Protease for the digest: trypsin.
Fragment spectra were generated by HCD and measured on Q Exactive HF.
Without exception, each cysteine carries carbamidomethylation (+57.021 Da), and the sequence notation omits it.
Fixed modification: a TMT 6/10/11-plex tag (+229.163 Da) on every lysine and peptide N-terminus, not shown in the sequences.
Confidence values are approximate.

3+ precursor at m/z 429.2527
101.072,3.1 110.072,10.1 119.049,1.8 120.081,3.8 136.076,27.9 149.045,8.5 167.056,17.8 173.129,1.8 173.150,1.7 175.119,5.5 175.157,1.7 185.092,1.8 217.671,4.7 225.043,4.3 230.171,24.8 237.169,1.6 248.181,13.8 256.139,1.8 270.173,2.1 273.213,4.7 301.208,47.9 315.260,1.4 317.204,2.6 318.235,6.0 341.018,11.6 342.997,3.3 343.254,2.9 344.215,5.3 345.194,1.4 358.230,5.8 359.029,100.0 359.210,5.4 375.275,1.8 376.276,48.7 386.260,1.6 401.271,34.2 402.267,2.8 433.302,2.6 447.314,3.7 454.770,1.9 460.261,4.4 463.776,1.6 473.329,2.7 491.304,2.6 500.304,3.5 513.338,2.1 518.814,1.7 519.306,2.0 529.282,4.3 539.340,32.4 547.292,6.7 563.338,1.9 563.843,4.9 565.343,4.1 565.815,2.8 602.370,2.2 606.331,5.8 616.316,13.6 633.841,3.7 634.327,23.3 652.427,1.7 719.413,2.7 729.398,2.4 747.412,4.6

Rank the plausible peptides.
ETSSLYK
Confidence: highly likely
Also possible: -

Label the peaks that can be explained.
376.276 -> y1 | 539.340 -> y2 | 270.173 -> y2^2 | 652.427 -> y3 | 359.210 -> b1 | 460.261 -> b2 | 547.292 -> b3 | 634.327 -> b4 | 747.412 -> b5 | 529.282 -> b3-H2O | 616.316 -> b4-H2O | 729.398 -> b5-H2O | 606.331 -> a4 | 719.413 -> a5 | 136.076 -> imm. Y | 230.171 -> whole tag

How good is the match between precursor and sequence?
The deviation from the calculated m/z of 429.2516 is +2.5 ppm.

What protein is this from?
Glioblastoma amplified sequence (Nipsnap2, Q5RK08), residues 64 to 70.

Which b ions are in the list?
b1, b2, b3, b4 and b5.

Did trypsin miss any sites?
No missed sites.